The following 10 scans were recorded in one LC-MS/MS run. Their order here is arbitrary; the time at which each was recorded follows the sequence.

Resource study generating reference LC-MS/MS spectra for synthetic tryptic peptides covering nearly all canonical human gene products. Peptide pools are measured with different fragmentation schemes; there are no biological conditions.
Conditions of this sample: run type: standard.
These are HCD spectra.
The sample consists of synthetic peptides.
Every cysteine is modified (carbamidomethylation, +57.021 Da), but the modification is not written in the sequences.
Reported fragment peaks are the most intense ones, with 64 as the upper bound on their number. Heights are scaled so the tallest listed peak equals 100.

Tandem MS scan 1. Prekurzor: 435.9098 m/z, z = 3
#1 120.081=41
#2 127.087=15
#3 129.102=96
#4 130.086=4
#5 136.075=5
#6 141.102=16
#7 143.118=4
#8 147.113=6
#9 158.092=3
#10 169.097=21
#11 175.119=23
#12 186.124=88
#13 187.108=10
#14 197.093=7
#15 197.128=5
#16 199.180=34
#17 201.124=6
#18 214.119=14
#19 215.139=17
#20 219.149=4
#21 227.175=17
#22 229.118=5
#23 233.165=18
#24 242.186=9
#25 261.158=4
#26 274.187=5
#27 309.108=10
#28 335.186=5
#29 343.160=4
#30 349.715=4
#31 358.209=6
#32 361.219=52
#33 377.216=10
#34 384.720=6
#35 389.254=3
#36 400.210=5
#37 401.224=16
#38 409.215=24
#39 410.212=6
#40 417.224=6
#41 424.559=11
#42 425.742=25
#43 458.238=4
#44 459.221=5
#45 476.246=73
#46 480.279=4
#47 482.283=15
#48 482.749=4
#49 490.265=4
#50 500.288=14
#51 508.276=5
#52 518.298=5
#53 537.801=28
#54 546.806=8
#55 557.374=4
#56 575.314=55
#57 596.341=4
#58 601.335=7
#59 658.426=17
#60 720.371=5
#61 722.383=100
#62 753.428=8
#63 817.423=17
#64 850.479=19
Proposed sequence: NVELKFVDSVR, high, 99%
Ions assigned: 120.08 -> imm(F) | 158.09 -> y1-NH3 | 169.10 -> internal-SV-H2O | 175.12 -> y1 | 186.12 -> a2 | 187.11 -> internal-SV | 197.09 -> b2-NH3 | 201.12 -> internal-VE-CO | 214.12 -> b2 | 229.12 -> internal-VE | 242.19 -> internal-LK | 274.19 -> y2 | 343.16 -> b3 | 361.22 -> y3 | 389.25 -> internal-LKF | 425.74 -> y7 2+ | 458.24 -> y4-H2O | 459.22 -> y4-NH3 | 476.25 -> y4 | 482.28 -> y8 2+ | 490.27 -> internal-KFVD | 518.30 -> internal-ELKF | 537.80 -> y9-H2O 2+ | 546.81 -> y9 2+ | 575.31 -> y5 | 596.34 -> y10 2+ | 722.38 -> y6 | 850.48 -> y7
Retention time: 35.9 min

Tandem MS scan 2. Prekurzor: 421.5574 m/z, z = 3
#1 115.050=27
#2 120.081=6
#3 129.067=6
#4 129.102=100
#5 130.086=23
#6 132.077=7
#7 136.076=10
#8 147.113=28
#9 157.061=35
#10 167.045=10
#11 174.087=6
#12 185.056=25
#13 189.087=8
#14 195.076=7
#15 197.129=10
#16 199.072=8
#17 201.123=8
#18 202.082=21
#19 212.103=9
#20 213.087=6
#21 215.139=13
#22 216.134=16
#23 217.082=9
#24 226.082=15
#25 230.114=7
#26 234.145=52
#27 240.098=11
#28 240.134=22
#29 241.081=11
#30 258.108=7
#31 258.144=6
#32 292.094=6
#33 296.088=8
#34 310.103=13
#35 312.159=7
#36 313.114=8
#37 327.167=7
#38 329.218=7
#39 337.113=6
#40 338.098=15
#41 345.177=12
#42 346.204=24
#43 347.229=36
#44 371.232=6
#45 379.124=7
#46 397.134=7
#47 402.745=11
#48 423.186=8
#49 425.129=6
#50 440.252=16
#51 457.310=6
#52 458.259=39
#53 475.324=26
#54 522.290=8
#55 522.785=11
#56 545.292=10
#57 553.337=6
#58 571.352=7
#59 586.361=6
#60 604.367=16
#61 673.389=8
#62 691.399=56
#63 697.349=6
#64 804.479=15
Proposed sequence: SNQELSEKLSK, high, 99%
Ions assigned: 129.10 -> y1-H2O | 130.09 -> y1-NH3 | 147.11 -> y1 | 174.09 -> a2 | 185.06 -> b2-NH3 | 189.09 -> internal-SE-CO | 199.07 -> internal-SE-H2O | 201.12 -> internal-LS | 202.08 -> b2 | 216.13 -> y2-H2O | 217.08 -> internal-SE | 230.11 -> internal-QE-CO | 234.15 -> y2 | 240.10 -> internal-QE-H2O | 240.13 -> internal-EK-H2O | 258.11 -> internal-QE | 258.14 -> internal-EK | 313.11 -> b3-NH3 | 327.17 -> internal-SEK-H2O | 329.22 -> y3-H2O | 345.18 -> internal-SEK | 346.20 -> y6 2+ | 347.23 -> y3 | 371.23 -> internal-EKL | 402.75 -> y7 2+ | 457.31 -> y4-H2O | 458.26 -> y8-H2O 2+ | 475.32 -> y4 | 522.29 -> y9-H2O 2+ | 522.79 -> y9-NH3 2+ | 586.36 -> y5-H2O | 604.37 -> y5 | 673.39 -> y6-H2O | 691.40 -> y6 | 804.48 -> y7
Retention time: 18.7 min

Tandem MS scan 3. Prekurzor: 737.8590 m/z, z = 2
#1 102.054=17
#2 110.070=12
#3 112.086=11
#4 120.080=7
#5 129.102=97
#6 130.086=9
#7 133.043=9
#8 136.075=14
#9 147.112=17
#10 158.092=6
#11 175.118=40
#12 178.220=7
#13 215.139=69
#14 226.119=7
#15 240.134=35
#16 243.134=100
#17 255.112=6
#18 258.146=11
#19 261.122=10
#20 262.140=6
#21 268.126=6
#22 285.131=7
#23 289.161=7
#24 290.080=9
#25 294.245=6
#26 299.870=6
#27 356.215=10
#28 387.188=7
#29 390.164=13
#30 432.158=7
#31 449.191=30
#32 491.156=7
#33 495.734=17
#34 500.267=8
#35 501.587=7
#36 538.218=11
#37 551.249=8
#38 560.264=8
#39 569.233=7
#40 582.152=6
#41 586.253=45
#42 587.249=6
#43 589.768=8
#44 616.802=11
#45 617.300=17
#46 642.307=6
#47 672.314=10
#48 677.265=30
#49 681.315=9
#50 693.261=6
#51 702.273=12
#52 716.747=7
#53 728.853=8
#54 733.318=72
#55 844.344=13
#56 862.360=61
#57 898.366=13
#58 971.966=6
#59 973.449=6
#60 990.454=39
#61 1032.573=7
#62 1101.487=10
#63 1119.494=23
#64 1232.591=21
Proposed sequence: LELEKEFHCNR, high, 99%
Ions assigned: 102.05 -> imm(E) | 110.07 -> imm(H) | 112.09 -> imm(R-NH3) | 120.08 -> imm(F) | 133.04 -> imm(C(cam)) | 158.09 -> y1-NH3 | 175.12 -> y1 | 215.14 -> a2 | 240.13 -> internal-EK-H2O | 243.13 -> b2 | 258.15 -> internal-EK | 289.16 -> y2 | 356.22 -> b3 | 387.19 -> internal-EKE | 449.19 -> y3 | 495.73 -> y7 2+ | 500.27 -> internal-ELEK | 551.25 -> y8-H2O 2+ | 586.25 -> y4 | 616.80 -> y9 2+ | 672.31 -> y10-H2O 2+ | 681.32 -> y10 2+ | 728.85 -> p-H2O 2+ | 733.32 -> y5 | 844.34 -> y6-H2O | 862.36 -> y6 | 990.45 -> y7 | 1101.49 -> y8-H2O | 1119.49 -> y8 | 1232.59 -> y9
Retention time: 25.8 min

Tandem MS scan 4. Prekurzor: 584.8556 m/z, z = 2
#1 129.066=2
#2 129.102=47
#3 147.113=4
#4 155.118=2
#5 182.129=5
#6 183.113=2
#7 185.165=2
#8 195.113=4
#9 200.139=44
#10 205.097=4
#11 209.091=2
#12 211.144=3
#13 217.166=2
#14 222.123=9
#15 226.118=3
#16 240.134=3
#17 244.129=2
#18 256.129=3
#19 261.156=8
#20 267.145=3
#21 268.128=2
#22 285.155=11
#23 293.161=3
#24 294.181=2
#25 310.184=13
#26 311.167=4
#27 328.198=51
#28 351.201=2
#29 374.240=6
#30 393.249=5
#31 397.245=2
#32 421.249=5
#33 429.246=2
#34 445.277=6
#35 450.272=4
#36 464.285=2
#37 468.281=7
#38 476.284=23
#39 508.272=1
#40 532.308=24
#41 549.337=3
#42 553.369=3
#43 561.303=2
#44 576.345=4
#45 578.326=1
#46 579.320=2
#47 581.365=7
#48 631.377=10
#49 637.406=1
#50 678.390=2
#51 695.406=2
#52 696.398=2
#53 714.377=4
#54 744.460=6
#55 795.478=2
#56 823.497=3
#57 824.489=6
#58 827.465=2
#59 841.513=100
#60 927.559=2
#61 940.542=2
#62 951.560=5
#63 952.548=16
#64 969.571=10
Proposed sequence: AKQPLVSALNK, high, 99%
Ions assigned: 129.10 -> y1-H2O | 147.11 -> y1 | 182.13 -> b2-H2O | 183.11 -> b2-NH3 | 200.14 -> b2 | 211.14 -> internal-PL | 226.12 -> internal-QP | 244.13 -> y2-NH3 | 261.16 -> y2 | 310.18 -> b3-H2O | 311.17 -> b3-NH3 | 328.20 -> b3 | 374.24 -> y3 | 397.25 -> internal-PLVS | 445.28 -> y4 | 468.28 -> internal-PLVSA | 476.28 -> y9-H2O 2+ | 532.31 -> y5 | 549.34 -> y10 2+ | 576.35 -> p-NH3 2+ | 581.37 -> internal-PLVSAL | 631.38 -> y6 | 637.41 -> b6 | 744.46 -> y7 | 795.48 -> b8 | 823.50 -> y8-H2O | 824.49 -> y8-NH3 | 841.51 -> y8 | 951.56 -> y9-H2O | 952.55 -> y9-NH3 | 969.57 -> y9
Retention time: 24.7 min

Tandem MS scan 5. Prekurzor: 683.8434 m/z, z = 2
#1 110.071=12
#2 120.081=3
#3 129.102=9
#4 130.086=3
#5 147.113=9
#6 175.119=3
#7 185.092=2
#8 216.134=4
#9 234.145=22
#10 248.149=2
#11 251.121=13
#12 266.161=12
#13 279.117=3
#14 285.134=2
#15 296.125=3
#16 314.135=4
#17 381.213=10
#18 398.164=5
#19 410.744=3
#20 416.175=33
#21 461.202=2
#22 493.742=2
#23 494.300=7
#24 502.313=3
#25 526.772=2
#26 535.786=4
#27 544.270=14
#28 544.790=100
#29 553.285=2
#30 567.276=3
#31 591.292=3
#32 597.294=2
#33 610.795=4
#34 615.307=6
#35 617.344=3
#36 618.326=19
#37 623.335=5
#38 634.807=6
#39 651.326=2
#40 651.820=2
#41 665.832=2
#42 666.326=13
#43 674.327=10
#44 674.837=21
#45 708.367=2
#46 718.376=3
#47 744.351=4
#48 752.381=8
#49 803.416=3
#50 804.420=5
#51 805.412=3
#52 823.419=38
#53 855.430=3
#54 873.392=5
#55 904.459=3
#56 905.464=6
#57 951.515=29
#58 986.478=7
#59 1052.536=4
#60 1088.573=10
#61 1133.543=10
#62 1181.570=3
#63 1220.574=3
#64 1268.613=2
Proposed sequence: MFHKAEELFSK, high, 99%
Ions assigned: 110.07 -> imm(H) | 120.08 -> imm(F) | 129.10 -> y1-H2O | 130.09 -> y1-NH3 | 147.11 -> y1 | 216.13 -> y2-H2O | 234.15 -> y2 | 251.12 -> a2 | 266.16 -> internal-HK | 279.12 -> b2 | 285.13 -> internal-FH | 381.21 -> y3 | 398.16 -> b3-H2O | 416.18 -> b3 | 493.74 -> b8 2+ | 494.30 -> y4 | 535.79 -> y9-H2O 2+ | 544.27 -> b4 | 544.79 -> y9 2+ | 567.28 -> b9 2+ | 597.29 -> b5-H2O | 610.80 -> b10 2+ | 615.31 -> b5 | 618.33 -> y10 2+ | 623.34 -> y5 | 674.84 -> p-H2O 2+ | 744.35 -> b6 | 752.38 -> y6 | 805.41 -> y7-H2O | 823.42 -> y7 | 873.39 -> b7 | 951.52 -> y8 | 986.48 -> b8 | 1088.57 -> y9 | 1133.54 -> b9 | 1220.57 -> b10
Retention time: 27.9 min

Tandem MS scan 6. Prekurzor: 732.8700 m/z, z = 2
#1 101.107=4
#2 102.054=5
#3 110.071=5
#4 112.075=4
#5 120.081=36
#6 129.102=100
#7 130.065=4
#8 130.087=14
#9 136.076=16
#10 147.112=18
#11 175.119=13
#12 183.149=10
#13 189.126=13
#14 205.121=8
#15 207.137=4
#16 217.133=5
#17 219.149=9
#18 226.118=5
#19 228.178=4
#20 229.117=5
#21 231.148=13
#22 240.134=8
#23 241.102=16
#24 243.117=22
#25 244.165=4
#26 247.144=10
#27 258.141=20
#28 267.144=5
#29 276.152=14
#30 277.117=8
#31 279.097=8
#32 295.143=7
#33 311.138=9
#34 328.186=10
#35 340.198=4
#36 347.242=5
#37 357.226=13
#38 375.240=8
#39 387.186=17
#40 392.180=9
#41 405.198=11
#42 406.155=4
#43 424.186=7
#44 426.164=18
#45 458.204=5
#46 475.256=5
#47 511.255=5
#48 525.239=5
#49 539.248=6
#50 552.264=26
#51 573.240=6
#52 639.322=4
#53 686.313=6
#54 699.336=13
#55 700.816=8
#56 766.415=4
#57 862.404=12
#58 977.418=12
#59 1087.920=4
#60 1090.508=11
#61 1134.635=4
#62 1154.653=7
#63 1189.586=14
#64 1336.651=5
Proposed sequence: KFVLDYFFEEK, high, 99%
Ions assigned: 101.11 -> a1 | 102.05 -> imm(E) | 120.08 -> imm(F) | 129.10 -> y1-H2O | 130.09 -> y1-NH3 | 136.08 -> imm(Y) | 147.11 -> y1 | 258.14 -> y2-H2O | 276.15 -> y2 | 328.19 -> internal-VLD | 347.24 -> a3 | 357.23 -> b3-H2O | 375.24 -> b3 | 387.19 -> y3-H2O | 392.18 -> internal-LDY | 405.20 -> y3 | 424.19 -> internal-FFE | 426.16 -> internal-DYF | 458.20 -> internal-YFF | 475.26 -> internal-FVLD | 539.25 -> internal-LDYF | 552.26 -> y4 | 699.34 -> y5 | 766.42 -> b6 | 862.40 -> y6 | 977.42 -> y7 | 1090.51 -> y8 | 1189.59 -> b9 | 1336.65 -> y10
Retention time: 50.7 min

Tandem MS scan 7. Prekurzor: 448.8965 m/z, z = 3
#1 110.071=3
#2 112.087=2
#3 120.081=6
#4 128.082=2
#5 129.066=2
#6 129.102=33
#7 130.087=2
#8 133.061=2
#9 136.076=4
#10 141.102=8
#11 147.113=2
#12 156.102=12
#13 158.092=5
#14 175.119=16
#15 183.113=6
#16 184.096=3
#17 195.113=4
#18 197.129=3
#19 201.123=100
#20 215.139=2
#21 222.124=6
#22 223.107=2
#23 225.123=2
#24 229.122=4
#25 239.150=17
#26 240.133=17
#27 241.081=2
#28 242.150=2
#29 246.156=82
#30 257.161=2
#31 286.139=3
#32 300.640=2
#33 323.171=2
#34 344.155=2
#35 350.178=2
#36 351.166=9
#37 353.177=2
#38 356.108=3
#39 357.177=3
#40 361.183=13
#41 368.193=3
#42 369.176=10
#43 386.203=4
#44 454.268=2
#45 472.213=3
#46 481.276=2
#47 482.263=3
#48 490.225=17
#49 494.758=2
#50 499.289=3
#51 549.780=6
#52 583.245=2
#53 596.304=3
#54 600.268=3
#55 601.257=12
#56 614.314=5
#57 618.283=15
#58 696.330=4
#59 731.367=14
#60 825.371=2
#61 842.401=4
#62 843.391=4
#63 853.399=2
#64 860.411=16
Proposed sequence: DIQKELQEDAR, high, 99%
Ions assigned: 112.09 -> imm(R-NH3) | 158.09 -> y1-NH3 | 175.12 -> y1 | 201.12 -> a2 | 242.15 -> internal-IQ | 246.16 -> y2 | 257.16 -> internal-QK | 300.64 -> y5-H2O 2+ | 344.16 -> y3-NH3 | 357.18 -> b3 | 361.18 -> y3 | 368.19 -> internal-QKE-H2O | 386.20 -> internal-QKE | 472.21 -> y4-H2O | 490.23 -> y4 | 494.76 -> y8 2+ | 499.29 -> internal-IQKE | 549.78 -> y9-H2O 2+ | 596.30 -> b5-H2O | 600.27 -> y5-H2O | 601.26 -> y5-NH3 | 614.31 -> b5 | 618.28 -> y5 | 731.37 -> y6 | 842.40 -> y7-H2O | 843.39 -> y7-NH3 | 860.41 -> y7
Retention time: 27.3 min

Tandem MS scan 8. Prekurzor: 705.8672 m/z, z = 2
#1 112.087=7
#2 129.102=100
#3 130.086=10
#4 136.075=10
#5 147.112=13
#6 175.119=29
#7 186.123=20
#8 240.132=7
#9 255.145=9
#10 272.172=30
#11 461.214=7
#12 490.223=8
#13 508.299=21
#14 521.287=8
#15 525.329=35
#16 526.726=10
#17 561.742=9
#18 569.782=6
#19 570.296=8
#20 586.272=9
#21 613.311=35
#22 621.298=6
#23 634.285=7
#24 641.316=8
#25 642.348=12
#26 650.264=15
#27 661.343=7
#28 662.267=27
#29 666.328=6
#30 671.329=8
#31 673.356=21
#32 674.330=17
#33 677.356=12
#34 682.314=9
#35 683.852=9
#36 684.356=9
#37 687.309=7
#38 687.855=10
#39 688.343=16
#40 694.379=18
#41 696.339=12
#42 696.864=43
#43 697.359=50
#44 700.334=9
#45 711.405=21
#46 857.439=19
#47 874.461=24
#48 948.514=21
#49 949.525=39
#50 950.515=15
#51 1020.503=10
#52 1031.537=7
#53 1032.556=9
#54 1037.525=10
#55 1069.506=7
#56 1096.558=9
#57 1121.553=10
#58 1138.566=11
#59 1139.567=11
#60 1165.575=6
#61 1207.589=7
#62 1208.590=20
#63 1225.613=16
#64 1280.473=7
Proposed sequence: GKSTYYWPRPR, high, 99%
Ions assigned: 112.09 -> imm(R-NH3) | 136.08 -> imm(Y) | 175.12 -> y1 | 186.12 -> b2 | 255.15 -> b3-H2O | 272.17 -> y2 | 508.30 -> y4-NH3 | 525.33 -> y4 | 569.78 -> y8 2+ | 570.30 -> b9 2+ | 613.31 -> y9 2+ | 677.36 -> y10 2+ | 682.31 -> b6-H2O | 694.38 -> y5-NH3 | 696.86 -> p-H2O 2+ | 697.36 -> p-NH3 2+ | 700.33 -> b6 | 711.41 -> y5 | 857.44 -> y6-NH3 | 874.46 -> y6 | 1020.50 -> y7-NH3 | 1037.53 -> y7 | 1121.55 -> b9-H2O | 1138.57 -> y8 | 1139.57 -> b9 | 1207.59 -> y9-H2O | 1208.59 -> y9-NH3 | 1225.61 -> y9
Retention time: 24.0 min

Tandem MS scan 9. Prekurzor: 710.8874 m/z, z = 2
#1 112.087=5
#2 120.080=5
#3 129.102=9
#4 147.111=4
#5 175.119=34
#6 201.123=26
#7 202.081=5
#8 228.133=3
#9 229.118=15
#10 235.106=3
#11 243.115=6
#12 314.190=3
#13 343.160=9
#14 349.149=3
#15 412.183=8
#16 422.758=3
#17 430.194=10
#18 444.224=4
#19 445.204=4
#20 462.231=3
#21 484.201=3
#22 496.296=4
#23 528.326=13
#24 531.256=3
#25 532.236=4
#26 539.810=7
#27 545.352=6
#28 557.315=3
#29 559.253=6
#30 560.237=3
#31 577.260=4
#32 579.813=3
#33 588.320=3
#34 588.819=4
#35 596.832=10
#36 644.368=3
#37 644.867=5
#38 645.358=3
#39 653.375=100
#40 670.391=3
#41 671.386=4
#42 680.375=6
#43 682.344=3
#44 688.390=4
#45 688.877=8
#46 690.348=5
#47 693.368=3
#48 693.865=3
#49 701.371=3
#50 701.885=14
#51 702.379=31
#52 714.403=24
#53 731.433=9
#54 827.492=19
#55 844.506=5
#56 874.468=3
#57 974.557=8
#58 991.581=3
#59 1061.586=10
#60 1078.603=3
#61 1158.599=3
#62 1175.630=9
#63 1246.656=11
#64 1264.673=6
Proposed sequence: DLNSFLWTIRR, high, 99%
Ions assigned: 112.09 -> imm(R-NH3) | 120.08 -> imm(F) | 175.12 -> y1 | 201.12 -> a2 | 202.08 -> internal-NS | 228.13 -> internal-LN | 229.12 -> b2 | 235.11 -> internal-SF | 314.19 -> y2-NH3 | 343.16 -> b3 | 349.15 -> internal-NSF | 412.18 -> b4-H2O | 422.76 -> y6 2+ | 430.19 -> b4 | 462.23 -> internal-LNSF | 496.30 -> y7 2+ | 528.33 -> y4-NH3 | 539.81 -> y8 2+ | 545.35 -> y4 | 557.32 -> internal-WTIR | 559.25 -> b5-H2O | 560.24 -> b5-NH3 | 577.26 -> b5 | 588.32 -> y9-NH3 2+ | 588.82 -> y9-NH3 2+ isotope | 596.83 -> y9 2+ | 644.37 -> y10-H2O 2+ | 644.87 -> y10-NH3 2+ | 653.38 -> y10 2+ | 690.35 -> b6 | 701.89 -> p-H2O 2+ | 702.38 -> p-NH3 2+ | 714.40 -> y5-NH3 | 731.43 -> y5 | 827.49 -> y6-NH3 | 844.51 -> y6 | 974.56 -> y7-NH3 | 991.58 -> y7 | 1061.59 -> y8-NH3 | 1175.63 -> y9-NH3 | 1246.66 -> b10
Retention time: 49.6 min

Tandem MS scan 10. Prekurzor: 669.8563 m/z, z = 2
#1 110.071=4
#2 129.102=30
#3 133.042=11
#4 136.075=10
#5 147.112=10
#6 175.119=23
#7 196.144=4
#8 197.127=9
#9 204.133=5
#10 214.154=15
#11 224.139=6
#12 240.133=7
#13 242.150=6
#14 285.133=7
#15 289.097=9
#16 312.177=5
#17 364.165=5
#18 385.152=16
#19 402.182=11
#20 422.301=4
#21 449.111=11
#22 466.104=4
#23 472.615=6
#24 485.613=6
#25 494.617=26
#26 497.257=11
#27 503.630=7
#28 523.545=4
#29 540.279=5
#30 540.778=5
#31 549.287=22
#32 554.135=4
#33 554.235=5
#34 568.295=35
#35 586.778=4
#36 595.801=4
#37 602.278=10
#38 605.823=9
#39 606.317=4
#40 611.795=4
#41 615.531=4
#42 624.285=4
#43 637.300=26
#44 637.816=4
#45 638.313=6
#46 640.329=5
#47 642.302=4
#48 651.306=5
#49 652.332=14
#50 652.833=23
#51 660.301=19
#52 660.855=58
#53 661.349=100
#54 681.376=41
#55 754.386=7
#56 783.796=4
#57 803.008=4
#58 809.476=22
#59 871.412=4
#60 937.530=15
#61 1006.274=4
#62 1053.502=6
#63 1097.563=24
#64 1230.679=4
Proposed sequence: QLCQKIANAHR, high, 99%
Ions assigned: 110.07 -> imm(H) | 133.04 -> imm(C(cam)) | 175.12 -> y1 | 214.15 -> a2 | 224.14 -> b2-H2O | 242.15 -> b2 | 289.10 -> internal-CQ | 312.18 -> y2 | 385.15 -> b3-NH3 | 402.18 -> b3 | 497.26 -> y4 | 540.78 -> y9-NH3 2+ | 549.29 -> y9 2+ | 568.30 -> y5 | 605.82 -> y10 2+ | 640.33 -> b5-H2O | 660.86 -> p-H2O 2+ | 661.35 -> p-NH3 2+ | 681.38 -> y6 | 754.39 -> b6-NH3 | 809.48 -> y7 | 937.53 -> y8 | 1097.56 -> y9
Retention time: 14.5 min